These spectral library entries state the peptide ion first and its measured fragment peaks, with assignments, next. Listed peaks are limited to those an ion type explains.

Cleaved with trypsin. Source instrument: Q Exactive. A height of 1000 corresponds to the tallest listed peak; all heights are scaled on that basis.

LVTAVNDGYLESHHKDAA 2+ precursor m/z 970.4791
143.118(91) int. AV-CO
145.097(205) int. TA-CO
171.113(86) int. AV
173.092(559) int. TA
183.113(93) int. VT-H2O
185.165(1000) a2
201.123(104) int. VT
213.160(974) b2
214.119(81) int. VN
230.077(131) int. ND
254.150(240) int. VTA-H2O
266.161(359) int. HK
272.160(494) int. VTA
275.126(137) int. HH
287.098(93) int. NDG
296.197(578) b3-H2O
314.207(607) b3
329.146(123) int. VND
344.146(96) int. SHH-H2O
357.250(134) a4
362.157(114) int. SHH
367.234(753) b4-H2O
371.228(99) int. VTAV
385.245(512) b4
404.214(356) y4
450.163(74) int. NDGY
484.314(79) b5
490.252(83) int. SHHK
541.274(516) y5
605.282(95) y11-H2O++
678.332(256) y6
765.363(354) y7
876.394(76) y8-H2O
894.407(196) y8
1007.489(213) y9
1170.547(92) y10
1227.575(359) y11
1342.600(154) y12
1439.630(90) y13-NH3
1456.646(302) y13
1555.719(115) y14
Estimated probability: 0.99